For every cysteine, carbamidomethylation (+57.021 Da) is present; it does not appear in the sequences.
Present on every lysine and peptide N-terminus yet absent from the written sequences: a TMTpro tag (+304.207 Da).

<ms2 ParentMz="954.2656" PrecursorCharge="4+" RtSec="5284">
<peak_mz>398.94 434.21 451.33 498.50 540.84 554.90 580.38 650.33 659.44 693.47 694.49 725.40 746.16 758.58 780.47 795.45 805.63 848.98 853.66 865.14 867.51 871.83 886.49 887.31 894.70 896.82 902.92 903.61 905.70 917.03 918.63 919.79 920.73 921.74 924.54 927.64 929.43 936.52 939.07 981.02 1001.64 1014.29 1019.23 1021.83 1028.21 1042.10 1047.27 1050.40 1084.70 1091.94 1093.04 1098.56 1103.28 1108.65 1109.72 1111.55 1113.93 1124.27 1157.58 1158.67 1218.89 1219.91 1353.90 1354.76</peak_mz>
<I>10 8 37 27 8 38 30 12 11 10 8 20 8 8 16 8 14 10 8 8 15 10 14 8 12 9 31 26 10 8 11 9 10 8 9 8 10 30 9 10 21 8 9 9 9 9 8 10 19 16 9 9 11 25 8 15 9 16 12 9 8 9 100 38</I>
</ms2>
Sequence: LIQHAQIPPEDSEIITN[+0.9840]MAHLGVPIVTDSTLR
Chance of being right: 65%
Neutral mass: 3813.033 Da
Marked peaks: 398.94 -> b4++ | 434.21 -> b5++ | 498.50 -> b6++ | 554.90 -> b7++ | 659.44 -> b3 | 805.63 -> y15++ | 848.98 -> b20+++ | 867.51 -> b5 | 886.49 -> y8-H2O or b21+++ | 902.92 -> y25+++ | 1001.64 -> y9 | 1103.28 -> b17++ | 1108.65 -> b7 | 1109.72 -> b7 M+1 | 1157.58 -> y11 | 1158.67 -> y11 M+1 | 1353.90 -> y25++

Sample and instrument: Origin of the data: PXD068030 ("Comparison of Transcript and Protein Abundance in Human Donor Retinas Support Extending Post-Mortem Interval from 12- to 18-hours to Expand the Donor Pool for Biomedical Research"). Sample: Homo sapiens. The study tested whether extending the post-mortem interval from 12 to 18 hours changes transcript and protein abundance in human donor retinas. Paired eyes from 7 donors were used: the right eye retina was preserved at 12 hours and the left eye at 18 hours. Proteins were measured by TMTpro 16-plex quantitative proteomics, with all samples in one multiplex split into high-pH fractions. Sample conditions: material: retina (macular punch inferior to fovea); mixed in multiplex: post-mortem interval 12 h and 18 h, 7 donors; fraction: high pH fraction 27% acetonitrile. Digestion was done with trypsin. These are CID spectra acquired on Orbitrap Eclipse. Fragment tolerance: 0.5 m/z.